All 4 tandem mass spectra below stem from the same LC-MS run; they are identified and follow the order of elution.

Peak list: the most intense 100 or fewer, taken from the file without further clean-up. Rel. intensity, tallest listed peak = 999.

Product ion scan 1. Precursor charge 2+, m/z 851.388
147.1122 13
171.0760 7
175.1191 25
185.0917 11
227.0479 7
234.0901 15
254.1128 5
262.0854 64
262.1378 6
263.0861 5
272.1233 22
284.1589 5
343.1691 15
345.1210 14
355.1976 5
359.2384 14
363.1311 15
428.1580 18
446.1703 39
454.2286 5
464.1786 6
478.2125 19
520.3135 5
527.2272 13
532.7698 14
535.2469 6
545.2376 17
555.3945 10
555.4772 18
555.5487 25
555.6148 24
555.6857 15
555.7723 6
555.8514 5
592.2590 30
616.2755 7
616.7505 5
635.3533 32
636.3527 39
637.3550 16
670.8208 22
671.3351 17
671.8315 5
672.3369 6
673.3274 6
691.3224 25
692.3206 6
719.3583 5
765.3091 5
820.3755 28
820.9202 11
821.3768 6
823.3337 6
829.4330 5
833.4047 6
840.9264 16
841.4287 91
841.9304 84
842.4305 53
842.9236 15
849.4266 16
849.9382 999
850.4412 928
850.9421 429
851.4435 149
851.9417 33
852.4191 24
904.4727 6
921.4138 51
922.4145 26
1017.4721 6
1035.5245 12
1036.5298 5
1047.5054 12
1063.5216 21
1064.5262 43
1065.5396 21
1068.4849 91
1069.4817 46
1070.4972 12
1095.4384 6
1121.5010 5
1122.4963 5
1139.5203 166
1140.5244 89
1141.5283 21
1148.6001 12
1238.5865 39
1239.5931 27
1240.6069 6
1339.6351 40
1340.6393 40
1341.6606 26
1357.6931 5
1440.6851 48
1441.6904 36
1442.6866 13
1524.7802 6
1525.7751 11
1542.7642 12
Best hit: TC[+57.0215]TTVAFTQ[+0.9840]VNSEDK, probability 0.99
Peaks accounted for:
147.1122,y1
234.0901,a2
262.0854,b2
262.1378,y2
263.0861,b2 M+1
345.1210,b3-18
363.1311,b3
446.1703,b4-18
464.1786,b4
478.2125,y4
545.2376,b5-18
592.2590,y5
616.2755,b6-18
691.3224,y6
692.3206,y6 M+1
820.3755,y7
821.3768,y7 M+1
921.4138,y8
922.4145,y8 M+1
1068.4849,y9
1069.4817,y9 M+1
1121.5010,y10-18
1122.4963,y10-18 M+1
1139.5203,y10
1140.5244,y10 M+1
1141.5283,y10 M+2
1238.5865,y11
1239.5931,y11 M+1
1240.6069,y11 M+2
1339.6351,y12
1340.6393,y12 M+1
1440.6851,y13
1441.6904,y13 M+1
1442.6866,y13 M+2

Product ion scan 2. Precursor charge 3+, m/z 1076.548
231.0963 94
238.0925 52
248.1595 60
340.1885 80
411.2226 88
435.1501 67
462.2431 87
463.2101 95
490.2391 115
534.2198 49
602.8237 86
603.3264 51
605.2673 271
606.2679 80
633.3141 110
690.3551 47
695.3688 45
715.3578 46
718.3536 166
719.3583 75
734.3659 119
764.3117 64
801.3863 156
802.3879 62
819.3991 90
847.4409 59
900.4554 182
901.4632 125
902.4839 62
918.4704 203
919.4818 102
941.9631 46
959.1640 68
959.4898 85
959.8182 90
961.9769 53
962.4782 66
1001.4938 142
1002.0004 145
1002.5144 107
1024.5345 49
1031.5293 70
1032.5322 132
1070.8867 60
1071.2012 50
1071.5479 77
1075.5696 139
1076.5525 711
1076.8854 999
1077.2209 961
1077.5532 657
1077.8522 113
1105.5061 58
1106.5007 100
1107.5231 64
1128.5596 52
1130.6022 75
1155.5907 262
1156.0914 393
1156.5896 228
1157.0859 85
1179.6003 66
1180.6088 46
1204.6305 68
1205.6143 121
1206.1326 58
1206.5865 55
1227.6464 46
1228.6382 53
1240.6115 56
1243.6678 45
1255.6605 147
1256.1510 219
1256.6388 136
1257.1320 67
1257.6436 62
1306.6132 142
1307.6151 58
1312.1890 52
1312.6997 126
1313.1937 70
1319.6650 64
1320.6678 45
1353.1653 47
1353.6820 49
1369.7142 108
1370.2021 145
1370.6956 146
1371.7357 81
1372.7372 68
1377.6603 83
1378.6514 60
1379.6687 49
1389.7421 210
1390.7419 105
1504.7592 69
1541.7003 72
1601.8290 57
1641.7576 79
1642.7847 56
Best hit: [-17.0265]-QQLHDITVPLEVFEYIDQGRNPQLYTK, probability 0.99
Peaks accounted for:
248.1595,y2
340.1885,PLE internal
411.2226,y3
462.2431,a4
490.2391,b4
602.8237,y10^2
603.3264,y10^2 M+1
605.2673,b5
606.2679,b5 M+1
690.3551,a6
718.3536,b6
719.3583,b6 M+1
801.3863,b7-18
802.3879,b7-18 M+1
819.3991,b7
900.4554,b8-18
901.4632,b8-18 M+1
918.4704,b8
919.4818,b8 M+1
959.1640,y24^3
959.4898,y24^3 M+1
959.8182,y24^3 M+2
1076.5525,p^3
1076.8854,p^3 M+1
1077.2209,p^3 M+2
1077.5532,p^3 M+3
1155.5907,y19^2
1156.0914,y19^2 M+1
1156.5896,y19^2 M+2
1157.0859,y19^2 M+3
1204.6305,y10
1240.6115,b11-17
1255.6605,y21^2
1312.1890,y22^2
1312.6997,y22^2 M+1
1313.1937,y22^2 M+2
1319.6650,y11
1320.6678,y11 M+1
1369.7142,y23^2

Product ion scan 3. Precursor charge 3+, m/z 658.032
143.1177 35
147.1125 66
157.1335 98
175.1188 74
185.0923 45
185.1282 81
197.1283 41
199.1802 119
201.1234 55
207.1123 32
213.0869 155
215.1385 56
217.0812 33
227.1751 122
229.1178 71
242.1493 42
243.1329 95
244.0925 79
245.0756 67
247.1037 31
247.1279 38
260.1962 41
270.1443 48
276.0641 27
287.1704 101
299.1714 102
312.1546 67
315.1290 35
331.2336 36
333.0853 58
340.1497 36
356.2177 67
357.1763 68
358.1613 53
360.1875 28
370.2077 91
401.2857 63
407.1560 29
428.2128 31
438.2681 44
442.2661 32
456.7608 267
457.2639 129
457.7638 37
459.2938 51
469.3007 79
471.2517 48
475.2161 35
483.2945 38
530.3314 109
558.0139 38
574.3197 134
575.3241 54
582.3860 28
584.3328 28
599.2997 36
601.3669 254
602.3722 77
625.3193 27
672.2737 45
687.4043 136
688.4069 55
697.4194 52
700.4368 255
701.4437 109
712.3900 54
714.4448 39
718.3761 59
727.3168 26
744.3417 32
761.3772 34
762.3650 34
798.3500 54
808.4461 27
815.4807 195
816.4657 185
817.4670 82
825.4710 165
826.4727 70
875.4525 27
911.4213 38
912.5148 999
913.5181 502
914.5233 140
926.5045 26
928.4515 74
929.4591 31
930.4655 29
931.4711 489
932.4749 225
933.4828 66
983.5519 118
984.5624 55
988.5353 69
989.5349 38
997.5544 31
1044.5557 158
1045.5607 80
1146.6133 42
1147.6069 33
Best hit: LLLELDQYAPDVAELIR as its M+1 isotope, probability 0.90
Peaks accounted for:
175.1188,y1
199.1802,a2
227.1751,b2
312.1546,PDV internal
340.1497,ELD-18 internal
356.2177,LLE internal
357.1763,LDQ internal
358.1613,ELD internal
401.2857,y3
407.1560,DQY internal
456.7608,y8^2
457.2639,y8^2 M+1
457.7638,y8^2 M+2
469.3007,b4
530.3314,y4
582.3860,b5
601.3669,y5
602.3722,y5 M+1
625.3193,PDVAEL internal
697.4194,b6
700.4368,y6
701.4437,y6 M+1
808.4461,b7-17
825.4710,b7
826.4727,b7 M+1
912.5148,y8
913.5181,y8 M+1
914.5233,y8 M+2
983.5519,y9
984.5624,y9 M+1
988.5353,b8
989.5349,b8 M+1
1146.6133,y10
1147.6069,y10 M+1

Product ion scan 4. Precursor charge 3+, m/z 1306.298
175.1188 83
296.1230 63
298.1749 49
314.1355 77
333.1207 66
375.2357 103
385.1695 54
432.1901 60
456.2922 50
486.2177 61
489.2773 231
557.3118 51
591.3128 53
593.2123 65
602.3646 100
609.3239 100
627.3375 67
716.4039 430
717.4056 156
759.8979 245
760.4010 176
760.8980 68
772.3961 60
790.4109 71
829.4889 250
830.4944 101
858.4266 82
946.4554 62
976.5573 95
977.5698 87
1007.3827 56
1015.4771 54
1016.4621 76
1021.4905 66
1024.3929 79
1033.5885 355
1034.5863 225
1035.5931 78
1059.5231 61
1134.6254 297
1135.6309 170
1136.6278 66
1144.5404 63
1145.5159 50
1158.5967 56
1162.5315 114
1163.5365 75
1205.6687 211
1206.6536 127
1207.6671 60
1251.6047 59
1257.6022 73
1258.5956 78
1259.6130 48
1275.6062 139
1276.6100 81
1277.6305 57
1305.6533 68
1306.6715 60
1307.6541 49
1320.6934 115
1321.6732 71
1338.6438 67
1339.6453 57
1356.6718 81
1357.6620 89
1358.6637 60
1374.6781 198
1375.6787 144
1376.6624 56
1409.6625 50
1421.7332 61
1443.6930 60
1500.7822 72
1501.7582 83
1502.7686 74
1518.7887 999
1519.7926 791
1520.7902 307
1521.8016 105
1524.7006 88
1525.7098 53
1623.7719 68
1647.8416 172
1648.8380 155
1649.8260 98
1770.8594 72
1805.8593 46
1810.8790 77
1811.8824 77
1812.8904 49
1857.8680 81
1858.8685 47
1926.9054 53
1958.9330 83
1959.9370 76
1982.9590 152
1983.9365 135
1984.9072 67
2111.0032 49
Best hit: ESPLSLYNEELVSMNVQGDYEPTDATGFININSLR as its M+1 isotope, probability 0.90
Peaks accounted for:
175.1188,y1
296.1230,b3-18
298.1749,SPL internal
314.1355,b3
333.1207,SMN internal
375.2357,y3
385.1695,PTDA internal
432.1901,VSMN internal
486.2177,NEEL internal
489.2773,y4
602.3646,y5
609.3239,b6-18
627.3375,b6
716.4039,y6
717.4056,y6 M+1
759.8979,y14^2
760.4010,y14^2 M+1
760.8980,y14^2 M+2
772.3961,b7-18
790.4109,b7
829.4889,y7
830.4944,y7 M+1
976.5573,y8
1015.4771,b9-18
1016.4621,b9-17
1033.5885,y9
1034.5863,y9 M+1
1035.5931,y9 M+2
1134.6254,y10
1135.6309,y10 M+1
1136.6278,y10 M+2
1145.5159,b10-17
1162.5315,b10
1163.5365,b10 M+1
1205.6687,y11
1257.6022,b11-18
1258.5956,b11-17
1275.6062,b11
1276.6100,b11 M+1
1320.6934,y12
1356.6718,b12-18
1357.6620,b12-17
1358.6637,b12-17 M+1
1374.6781,b12
1375.6787,b12 M+1
1421.7332,y13
1443.6930,b13-18
1500.7822,y14-18
1501.7582,y14-17
1502.7686,y14-17 M+1
1518.7887,y14
1519.7926,y14 M+1
1520.7902,y14 M+2
1521.8016,y14 M+3
1647.8416,y15
1648.8380,y15 M+1
1805.8593,b16
1810.8790,y16
1811.8824,y16 M+1
1812.8904,y16 M+2
1982.9590,y18
2111.0032,y19

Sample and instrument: Derived from Homo sapiens. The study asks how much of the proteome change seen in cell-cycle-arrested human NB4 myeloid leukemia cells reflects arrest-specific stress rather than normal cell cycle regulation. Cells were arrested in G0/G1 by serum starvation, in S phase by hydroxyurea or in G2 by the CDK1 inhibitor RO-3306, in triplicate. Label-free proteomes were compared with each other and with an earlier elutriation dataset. Experimental condition: strain: NB4; material: cells; medium: RPMI-1640; method: label-free nanoLC-MS/MS, Q Exactive, Top10 HCD. The digesting enzyme was trypsin. Acquired with HCD fragmentation.